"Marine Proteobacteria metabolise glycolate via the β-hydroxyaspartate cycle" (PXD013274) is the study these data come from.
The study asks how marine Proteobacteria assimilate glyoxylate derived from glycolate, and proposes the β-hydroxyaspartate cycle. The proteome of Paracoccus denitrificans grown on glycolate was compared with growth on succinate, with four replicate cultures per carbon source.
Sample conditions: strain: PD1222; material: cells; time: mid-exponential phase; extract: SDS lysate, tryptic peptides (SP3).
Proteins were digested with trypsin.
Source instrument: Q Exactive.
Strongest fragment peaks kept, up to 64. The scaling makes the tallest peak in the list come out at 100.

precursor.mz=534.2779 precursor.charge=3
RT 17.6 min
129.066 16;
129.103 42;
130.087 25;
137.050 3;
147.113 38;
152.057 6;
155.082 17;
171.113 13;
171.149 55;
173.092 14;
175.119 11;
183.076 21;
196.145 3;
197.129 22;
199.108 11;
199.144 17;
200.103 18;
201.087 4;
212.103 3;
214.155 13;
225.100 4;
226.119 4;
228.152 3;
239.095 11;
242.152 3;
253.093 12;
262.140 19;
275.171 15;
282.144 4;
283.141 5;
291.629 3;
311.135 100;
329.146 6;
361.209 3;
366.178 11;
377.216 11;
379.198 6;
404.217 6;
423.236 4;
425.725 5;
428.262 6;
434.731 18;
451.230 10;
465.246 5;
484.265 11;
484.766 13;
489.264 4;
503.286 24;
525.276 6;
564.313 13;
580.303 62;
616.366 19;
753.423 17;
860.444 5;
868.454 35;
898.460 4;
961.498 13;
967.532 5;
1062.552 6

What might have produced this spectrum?
* EAQIPTTNKEQVDK (prob. 0.99)

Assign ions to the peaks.
129.10 = y1-H2O, 130.09 = y1-NH3, 147.11 = y1, 173.09 = a2, 183.08 = b2-H2O, 201.09 = b2, 262.14 = y2, 311.14 = b3-H2O, 329.15 = b3, 361.21 = y3, 489.26 = y4, 580.30 = y10 2+, 860.44 = y7, 961.50 = y8, 1062.55 = y9
Looks chimeric with: VVDHIVEGAK (2+), giving 199.14 = b2, 275.17 = y3, 404.22 = y4, 451.23 = b4, 503.29 = y5, 564.31 = b5, 616.37 = y6, 753.42 = y7, 868.45 = y8